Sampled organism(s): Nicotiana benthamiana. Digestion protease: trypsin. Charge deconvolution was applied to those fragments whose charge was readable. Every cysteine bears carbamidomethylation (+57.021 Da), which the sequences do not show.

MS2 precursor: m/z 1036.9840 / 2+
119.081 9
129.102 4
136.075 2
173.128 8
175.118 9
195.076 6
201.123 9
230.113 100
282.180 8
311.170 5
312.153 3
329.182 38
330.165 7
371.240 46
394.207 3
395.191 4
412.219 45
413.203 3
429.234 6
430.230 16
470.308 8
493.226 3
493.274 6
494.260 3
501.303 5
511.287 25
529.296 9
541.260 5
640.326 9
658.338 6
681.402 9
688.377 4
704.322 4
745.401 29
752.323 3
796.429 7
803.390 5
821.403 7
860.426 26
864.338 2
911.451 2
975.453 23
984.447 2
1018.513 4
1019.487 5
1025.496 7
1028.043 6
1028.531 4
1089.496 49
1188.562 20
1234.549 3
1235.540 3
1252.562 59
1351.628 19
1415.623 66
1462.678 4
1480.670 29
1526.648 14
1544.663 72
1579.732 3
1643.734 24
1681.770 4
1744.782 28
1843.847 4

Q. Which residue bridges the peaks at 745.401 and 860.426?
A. With a residue mass of 115.027, asparagine (N) with deamidation matches the gap of 115.025.

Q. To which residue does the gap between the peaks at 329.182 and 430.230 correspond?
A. The observed gap, 101.048, agrees with the residue mass of threonine (T), 101.048.

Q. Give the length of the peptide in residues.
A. 18 amino acid residues.

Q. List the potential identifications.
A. TQVTVEYYNDN[+0.9840]GAM[+15.9949]VPVR
Confidence in the match: 99%

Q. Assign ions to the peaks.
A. {"230.113": "b2", "1544.663": "y13", "1415.623": "y12", "1252.562": "y11", "1089.496": "y10", "371.240": "y3", "412.219": "b4-H2O", "329.182": "b3", "1480.670": "y13-CH4SO", "745.401": "y7", "1744.782": "y15", "860.426": "y8", "511.287": "b5-H2O", "1643.734": "y14", "975.453": "y9", "1188.562": "y11-CH4SO", "1351.628": "y12-CH4SO", "430.230": "b4", "1526.648": "y13-H2O", "201.123": "internal VT", "175.118": "y1", "640.326": "b6-H2O", "529.296": "b5", "681.402": "y7-CH4SO", "470.308": "y4", "173.128": "internal VT-CO", "330.165": "internal TVE", "796.429": "y8-CH4SO", "1025.496": "y10-CH4SO", "821.403": "b7", "429.234": "internal VTVE", "658.338": "b6", "803.390": "b7-H2O", "311.170": "b3-H2O", "501.303": "a5", "688.377": "y6", "1843.847": "y16", "1579.732": "y14-CH4SO", "493.226": "internal TVEY", "413.203": "b4-NH3", "1235.540": "y11-NH3", "312.153": "b3-NH3", "1234.549": "y11-H2O", "911.451": "y9-CH4SO", "136.075": "imm(Y)"}

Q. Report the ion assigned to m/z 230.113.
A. Assignment for m/z 230.113: b2, i.e. the first 2 residues (TQ), charge 1+.

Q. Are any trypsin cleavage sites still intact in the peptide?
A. It has none.